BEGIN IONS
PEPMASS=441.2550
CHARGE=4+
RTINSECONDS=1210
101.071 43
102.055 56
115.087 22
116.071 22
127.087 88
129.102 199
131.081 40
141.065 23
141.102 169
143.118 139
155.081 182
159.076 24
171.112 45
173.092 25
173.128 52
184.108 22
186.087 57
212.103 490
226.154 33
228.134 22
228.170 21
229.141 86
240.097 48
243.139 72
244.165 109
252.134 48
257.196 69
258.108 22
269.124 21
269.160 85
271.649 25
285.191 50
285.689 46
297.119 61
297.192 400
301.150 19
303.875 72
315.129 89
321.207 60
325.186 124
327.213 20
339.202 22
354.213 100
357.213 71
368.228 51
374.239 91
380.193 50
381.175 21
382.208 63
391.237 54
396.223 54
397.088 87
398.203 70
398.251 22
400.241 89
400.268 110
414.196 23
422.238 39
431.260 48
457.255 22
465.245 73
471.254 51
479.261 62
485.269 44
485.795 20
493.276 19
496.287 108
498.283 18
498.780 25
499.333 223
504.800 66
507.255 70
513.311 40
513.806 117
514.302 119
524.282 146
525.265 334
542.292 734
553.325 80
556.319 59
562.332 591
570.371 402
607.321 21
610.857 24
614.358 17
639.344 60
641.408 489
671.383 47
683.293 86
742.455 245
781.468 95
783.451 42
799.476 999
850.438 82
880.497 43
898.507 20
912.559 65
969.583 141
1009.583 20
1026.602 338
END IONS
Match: KVEQGPPGGIGTAAVRPK
Certainty: 99%
Precursor error: +0.7 ppm
Bond coverage: 15 of 17
Protein match: Muscular LMNA-interacting protein (MLIP, Q5VWP3)
Location: 156-173
Protein's organism: Homo sapiens
Order not shown by the fragments: K1-V2, P17-K18
Peak assignments: {"244.165": "y2+", "400.268": "y3+", "499.333": "y4+", "570.371": "y5+", "285.689": "y5++", "641.408": "y6+", "321.207": "y6++", "742.455": "y7+", "799.476": "y8+", "400.241": "y8++", "912.559": "y9+", "969.583": "y10+", "1026.602": "y11+", "513.806": "y11++", "562.332": "y12++", "610.857": "y13++", "228.170": "b2+", "357.213": "b3+", "485.269": "b4+", "243.139": "b4++", "542.292": "b5+", "271.649": "b5++", "639.344": "b6+", "850.438": "b9+", "129.102": "y1-H2O+", "226.154": "y2-H2O+", "781.468": "y8-H2O+", "391.237": "y8-H2O++", "1009.583": "y11-NH3+", "504.800": "y11-H2O++", "553.325": "y12-H2O++", "339.202": "b3-H2O+", "524.282": "b5-H2O+", "525.265": "b5-NH3+", "127.087": "internal GP-CO", "131.081": "internal GT-CO", "141.065": "internal GT-H2O", "143.118": "internal GI-CO", "155.081": "internal GP", "159.076": "internal GT", "171.112": "internal GI", "173.092": "internal TA", "186.087": "internal QG", "212.103": "internal PGG", "228.134": "internal GGI", "240.097": "internal EQ-H2O", "252.134": "internal GPP", "258.108": "internal EQ", "297.119": "internal EQG-H2O", "301.150": "internal GTAA", "315.129": "internal EQG", "325.186": "internal PGGI", "327.213": "internal AVR", "380.193": "internal QGPP", "382.208": "internal PGGIG", "398.251": "internal AAVR", "414.196": "internal VEQG", "422.238": "internal PPGGI", "479.261": "internal PPGGIG", "101.071": "immonium Q", "102.055": "immonium E"}

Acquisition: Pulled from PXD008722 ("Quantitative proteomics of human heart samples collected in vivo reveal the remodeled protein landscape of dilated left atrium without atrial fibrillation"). This sample is of Homo sapiens origin. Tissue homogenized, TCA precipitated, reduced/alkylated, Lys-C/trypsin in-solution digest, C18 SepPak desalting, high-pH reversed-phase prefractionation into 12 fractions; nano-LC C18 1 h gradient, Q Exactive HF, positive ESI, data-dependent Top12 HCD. Recorded for this sample: material: right atrium biopsy; clinical group: mitral valve regurgitation; fraction: 11. The protein sample was treated with trypsin for digestion. The technique used to fragment the peptides was HCD.